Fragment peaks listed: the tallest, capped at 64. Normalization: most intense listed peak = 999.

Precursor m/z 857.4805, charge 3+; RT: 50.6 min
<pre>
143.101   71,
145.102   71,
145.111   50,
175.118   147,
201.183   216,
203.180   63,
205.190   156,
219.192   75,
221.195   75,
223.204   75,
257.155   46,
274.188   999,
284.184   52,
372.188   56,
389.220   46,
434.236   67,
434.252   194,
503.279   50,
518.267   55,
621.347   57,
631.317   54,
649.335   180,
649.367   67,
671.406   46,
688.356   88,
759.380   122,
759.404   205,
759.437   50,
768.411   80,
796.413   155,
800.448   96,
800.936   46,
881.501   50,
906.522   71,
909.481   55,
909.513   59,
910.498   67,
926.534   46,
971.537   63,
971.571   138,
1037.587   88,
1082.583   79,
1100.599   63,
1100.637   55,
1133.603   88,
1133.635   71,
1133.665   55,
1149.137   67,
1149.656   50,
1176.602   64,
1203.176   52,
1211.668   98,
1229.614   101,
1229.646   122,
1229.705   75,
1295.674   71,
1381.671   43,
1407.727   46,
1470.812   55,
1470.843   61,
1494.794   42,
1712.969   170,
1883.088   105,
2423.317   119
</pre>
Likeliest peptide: [iTRAQ8plex]-ESQFLK[iTRAQ8plex]EELVAAVEDVR
Chance of being right: 99%
Molecular formula: C100[13C]14H188N28[15N]2O36 | Calculated mass: 2569.4213 Da | Bonds covered: 14 of 16 | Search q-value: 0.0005 | From protein: Catenin alpha 1 (CTNNA1, A0ABI7ZCV9) | Position in protein: 82-98 | Observed mass: 2569.420 Da | Stretches of unproven order: S2-Q3, A12-V13
Fragment assignments:
<pre>
143.101   71 = ?,
145.102   71 = ?,
145.111   50 = ?,
175.118   147 = y1,
201.183   216 = ?,
203.180   63 = ?,
205.190   156 = ?,
219.192   75 = ?,
221.195   75 = ?,
223.204   75 = ?,
257.155   46 = ?,
274.188   999 = y2,
284.184   52 = ?,
372.188   56 = y3-NH3,
389.220   46 = y3,
434.236   67 = ?,
434.252   194 = b1,
503.279   50 = b2-H2O,
518.267   55 = y4,
621.347   57 = a3,
631.317   54 = ?,
649.335   180 = b3,
649.367   67 = ?,
671.406   46 = b6(2+),
688.356   88 = y6,
759.380   122 = ?,
759.404   205 = y7,
759.437   50 = ?,
768.411   80 = ?,
796.413   155 = b4,
800.448   96 = b8(2+),
800.936   46 = ?,
881.501   50 = a5,
906.522   71 = b10(2+),
909.481   55 = ?,
909.513   59 = b5,
910.498   67 = ?,
926.534   46 = ?,
971.537   63 = y9,
971.571   138 = ?,
1037.587   88 = ?,
1082.583   79 = y10-H2O,
1100.599   63 = y10,
1100.637   55 = ?,
1133.603   88 = ?,
1133.635   71 = ?,
1133.665   55 = ?,
1149.137   67 = b15(2+),
1149.656   50 = ?,
1176.602   64 = ?,
1203.176   52 = ?,
1211.668   98 = ?,
1229.614   101 = ?,
1229.646   122 = y11,
1229.705   75 = ?,
1295.674   71 = ?,
1381.671   43 = ?,
1407.727   46 = ?,
1470.812   55 = ?,
1470.843   61 = b7,
1494.794   42 = ?,
1712.969   170 = b9,
1883.088   105 = b11,
2423.317   119 = ?
</pre>

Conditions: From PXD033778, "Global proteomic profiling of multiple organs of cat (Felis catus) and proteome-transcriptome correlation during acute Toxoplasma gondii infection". The sample was sourced from Felis catus. Enzyme: trypsin. MS/MS acquired on TripleTOF 5600.